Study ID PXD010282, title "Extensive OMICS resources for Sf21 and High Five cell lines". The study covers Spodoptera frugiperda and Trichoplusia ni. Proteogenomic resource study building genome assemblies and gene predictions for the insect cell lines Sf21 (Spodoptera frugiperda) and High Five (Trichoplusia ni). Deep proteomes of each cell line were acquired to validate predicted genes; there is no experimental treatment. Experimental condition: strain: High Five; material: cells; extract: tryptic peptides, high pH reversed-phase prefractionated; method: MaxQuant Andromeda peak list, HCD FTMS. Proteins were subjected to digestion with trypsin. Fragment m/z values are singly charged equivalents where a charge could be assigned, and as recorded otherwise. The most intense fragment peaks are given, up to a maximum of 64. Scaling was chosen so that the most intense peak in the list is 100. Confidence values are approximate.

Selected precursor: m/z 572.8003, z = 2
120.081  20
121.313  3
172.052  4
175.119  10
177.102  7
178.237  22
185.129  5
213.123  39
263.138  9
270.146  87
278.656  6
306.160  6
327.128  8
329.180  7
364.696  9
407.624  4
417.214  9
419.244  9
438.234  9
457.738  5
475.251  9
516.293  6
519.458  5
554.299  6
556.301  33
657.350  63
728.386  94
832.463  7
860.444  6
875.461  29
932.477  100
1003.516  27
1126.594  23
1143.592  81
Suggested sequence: [Formyl]-IAGFATHLMR
Estimated probability: 90%
Could also be: none close
Calculated mass: 1143.5859 Da
Precursor mass error: +0.1 ppm
Bond coverage: 9 of 9
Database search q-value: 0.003
Measured neutral mass: 1143.586 Da
Order not shown by the fragments: none
Peaks accounted for:
120.081  20 "immonium F"
121.313  3 "?"
172.052  4 "?"
175.119  10 "y1"
177.102  7 "?"
178.237  22 "?"
185.129  5 "a2"
213.123  39 "b2"
263.138  9 "?"
270.146  87 "b3"
278.656  6 "?"
306.160  6 "y2"
327.128  8 "?"
329.180  7 "y5^2"
364.696  9 "y6^2"
407.624  4 "?"
417.214  9 "b4"
419.244  9 "y3"
438.234  9 "y7^2"
457.738  5 "y8-H2O^2"
475.251  9 "?"
516.293  6 "?"
519.458  5 "?"
554.299  6 "?"
556.301  33 "y4"
657.350  63 "y5"
728.386  94 "y6"
832.463  7 "?"
860.444  6 "?"
875.461  29 "y7"
932.477  100 "y8"
1003.516  27 "y9"
1126.594  23 "?"
1143.592  81 "?"